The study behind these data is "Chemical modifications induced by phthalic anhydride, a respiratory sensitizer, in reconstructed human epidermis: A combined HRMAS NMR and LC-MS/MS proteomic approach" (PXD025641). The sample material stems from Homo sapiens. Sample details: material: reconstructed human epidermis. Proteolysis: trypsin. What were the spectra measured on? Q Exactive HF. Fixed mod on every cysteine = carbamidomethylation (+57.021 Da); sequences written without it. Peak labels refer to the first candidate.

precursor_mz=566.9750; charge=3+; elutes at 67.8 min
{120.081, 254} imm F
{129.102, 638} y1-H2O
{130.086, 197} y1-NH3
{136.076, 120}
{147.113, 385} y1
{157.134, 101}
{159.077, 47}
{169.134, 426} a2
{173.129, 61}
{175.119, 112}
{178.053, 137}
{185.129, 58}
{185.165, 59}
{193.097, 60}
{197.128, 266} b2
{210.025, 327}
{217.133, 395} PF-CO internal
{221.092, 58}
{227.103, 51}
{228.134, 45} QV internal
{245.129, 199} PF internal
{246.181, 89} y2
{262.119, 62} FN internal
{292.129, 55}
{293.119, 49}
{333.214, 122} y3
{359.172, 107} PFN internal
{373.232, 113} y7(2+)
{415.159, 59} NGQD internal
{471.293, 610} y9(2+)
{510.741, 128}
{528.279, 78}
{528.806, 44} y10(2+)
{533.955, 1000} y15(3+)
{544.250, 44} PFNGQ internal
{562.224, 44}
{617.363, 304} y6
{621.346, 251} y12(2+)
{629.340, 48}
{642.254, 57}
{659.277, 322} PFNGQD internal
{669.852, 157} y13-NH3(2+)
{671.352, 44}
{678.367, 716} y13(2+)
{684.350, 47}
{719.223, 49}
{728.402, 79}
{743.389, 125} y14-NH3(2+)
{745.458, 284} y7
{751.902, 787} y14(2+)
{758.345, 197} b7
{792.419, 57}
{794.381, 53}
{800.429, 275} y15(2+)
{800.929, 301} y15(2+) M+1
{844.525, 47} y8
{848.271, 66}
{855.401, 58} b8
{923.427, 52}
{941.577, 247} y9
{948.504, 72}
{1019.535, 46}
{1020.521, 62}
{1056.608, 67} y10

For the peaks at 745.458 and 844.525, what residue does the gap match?
The gap comes to 99.067. The residue that fits is valine (V), residue mass 99.068.

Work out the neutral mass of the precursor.
Result 1697.903 Da; calc: (m/z − 1.00728) × 3.

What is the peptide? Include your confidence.
VPFNGQDPVKGQVSVK [near certain, 99%]